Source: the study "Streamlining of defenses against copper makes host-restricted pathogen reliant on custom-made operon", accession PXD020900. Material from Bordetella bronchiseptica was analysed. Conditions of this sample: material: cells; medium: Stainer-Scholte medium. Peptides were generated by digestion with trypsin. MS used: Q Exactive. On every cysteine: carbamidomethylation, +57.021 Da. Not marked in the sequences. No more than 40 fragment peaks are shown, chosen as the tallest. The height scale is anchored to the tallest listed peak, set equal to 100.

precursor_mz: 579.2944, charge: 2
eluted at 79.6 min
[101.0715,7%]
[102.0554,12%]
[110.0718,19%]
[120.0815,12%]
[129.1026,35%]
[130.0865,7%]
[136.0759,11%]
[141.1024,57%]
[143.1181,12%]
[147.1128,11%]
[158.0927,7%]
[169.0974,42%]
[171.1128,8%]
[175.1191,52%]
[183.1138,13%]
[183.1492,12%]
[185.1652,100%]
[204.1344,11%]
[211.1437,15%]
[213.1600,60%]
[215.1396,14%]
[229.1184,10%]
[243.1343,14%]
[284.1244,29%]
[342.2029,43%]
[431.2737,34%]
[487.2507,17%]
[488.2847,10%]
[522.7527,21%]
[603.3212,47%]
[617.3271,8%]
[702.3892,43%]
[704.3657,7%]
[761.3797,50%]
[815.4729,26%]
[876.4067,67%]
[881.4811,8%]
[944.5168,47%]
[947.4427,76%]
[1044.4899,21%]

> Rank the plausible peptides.
1. IPADGSELAER: high, 99%

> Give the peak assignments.
* 102.06 = imm(E)
* 158.09 = y1-NH3
* 175.12 = y1
* 183.15 = a2
* 211.14 = b2
* 284.12 = internal-PAD
* 488.28 = y4
* 522.75 = y10++
* 617.33 = y5
* 704.37 = y6
* 761.38 = y7
* 876.41 = y8
* 947.44 = y9
* 1044.49 = y10
Further peaks fit a co-eluting peptide: LVELVGDAGKR, 2+, precursor 578.84. Ions: b2 213.16, b3 342.20, y4 431.27, y6 603.32, y7 702.39, y8 815.47, y9 944.52